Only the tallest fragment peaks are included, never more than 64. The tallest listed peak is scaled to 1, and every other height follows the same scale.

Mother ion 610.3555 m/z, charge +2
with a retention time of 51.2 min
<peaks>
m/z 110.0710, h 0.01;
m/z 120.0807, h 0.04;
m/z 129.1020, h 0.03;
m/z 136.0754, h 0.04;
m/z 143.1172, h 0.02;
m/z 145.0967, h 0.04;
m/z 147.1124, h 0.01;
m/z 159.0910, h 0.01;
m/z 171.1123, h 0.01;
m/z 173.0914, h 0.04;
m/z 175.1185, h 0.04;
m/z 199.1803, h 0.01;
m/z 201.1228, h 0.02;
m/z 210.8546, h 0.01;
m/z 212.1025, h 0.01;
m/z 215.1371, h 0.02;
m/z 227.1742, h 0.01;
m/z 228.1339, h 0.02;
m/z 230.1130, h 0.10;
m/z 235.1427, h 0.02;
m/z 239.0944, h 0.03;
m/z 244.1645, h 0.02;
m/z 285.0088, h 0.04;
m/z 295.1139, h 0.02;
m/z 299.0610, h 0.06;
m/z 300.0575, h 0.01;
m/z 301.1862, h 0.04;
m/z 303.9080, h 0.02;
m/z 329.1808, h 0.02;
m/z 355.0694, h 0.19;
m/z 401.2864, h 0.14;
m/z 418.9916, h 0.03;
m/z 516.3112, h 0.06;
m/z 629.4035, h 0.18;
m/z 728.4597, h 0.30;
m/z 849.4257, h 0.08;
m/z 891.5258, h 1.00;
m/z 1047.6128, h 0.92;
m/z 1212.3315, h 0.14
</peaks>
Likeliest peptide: TAGVYVLDLLR 99%
Modified residues: none
Calculated monoisotopic mass: 1218.6972 Da
Precursor mass error: -0.6 ppm
Share of listed intensity explained: 73%
Bonds covered: 7 of 10
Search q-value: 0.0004
Protein: Uncharacterized protein (PPAR00522_LOCUS19278, A0A7S0YQ88)
Position in protein: 135-145
Measured neutral mass: 1218.696 Da
Assigned peaks:
<peaks>
m/z 110.0710, h 0.01, annotation unassigned;
m/z 120.0807, h 0.04, annotation unassigned;
m/z 129.1020, h 0.03, annotation unassigned;
m/z 136.0754, h 0.04, annotation immonium Y;
m/z 143.1172, h 0.02, annotation unassigned;
m/z 145.0967, h 0.04, annotation a2;
m/z 147.1124, h 0.01, annotation unassigned;
m/z 159.0910, h 0.01, annotation unassigned;
m/z 171.1123, h 0.01, annotation unassigned;
m/z 173.0914, h 0.04, annotation b2;
m/z 175.1185, h 0.04, annotation y1;
m/z 199.1803, h 0.01, annotation internal LL-28;
m/z 201.1228, h 0.02, annotation unassigned;
m/z 210.8546, h 0.01, annotation unassigned;
m/z 212.1025, h 0.01, annotation b3-18;
m/z 215.1371, h 0.02, annotation unassigned;
m/z 227.1742, h 0.01, annotation internal LL;
m/z 228.1339, h 0.02, annotation internal AGV;
m/z 230.1130, h 0.10, annotation b3;
m/z 235.1427, h 0.02, annotation unassigned;
m/z 239.0944, h 0.03, annotation unassigned;
m/z 244.1645, h 0.02, annotation unassigned;
m/z 285.0088, h 0.04, annotation unassigned;
m/z 295.1139, h 0.02, annotation unassigned;
m/z 299.0610, h 0.06, annotation unassigned;
m/z 300.0575, h 0.01, annotation unassigned;
m/z 301.1862, h 0.04, annotation a4;
m/z 303.9080, h 0.02, annotation unassigned;
m/z 329.1808, h 0.02, annotation b4;
m/z 355.0694, h 0.19, annotation unassigned;
m/z 401.2864, h 0.14, annotation y3;
m/z 418.9916, h 0.03, annotation unassigned;
m/z 516.3112, h 0.06, annotation y4;
m/z 629.4035, h 0.18, annotation unassigned;
m/z 728.4597, h 0.30, annotation y6;
m/z 849.4257, h 0.08, annotation unassigned;
m/z 891.5258, h 1.00, annotation y7;
m/z 1047.6128, h 0.92, annotation y9;
m/z 1212.3315, h 0.14, annotation unassigned
</peaks>

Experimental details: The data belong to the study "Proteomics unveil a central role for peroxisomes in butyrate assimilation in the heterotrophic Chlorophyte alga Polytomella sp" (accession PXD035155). Sampled organism(s): Polytomella sp. SAG 198.80. Recorded for this sample: strain: SAG 198.80; material: cells; medium: HAP medium with acetate (1 gC/L); time: exponential growth phase. The proteins were cleaved with trypsin. These spectra were measured on Q Exactive HF.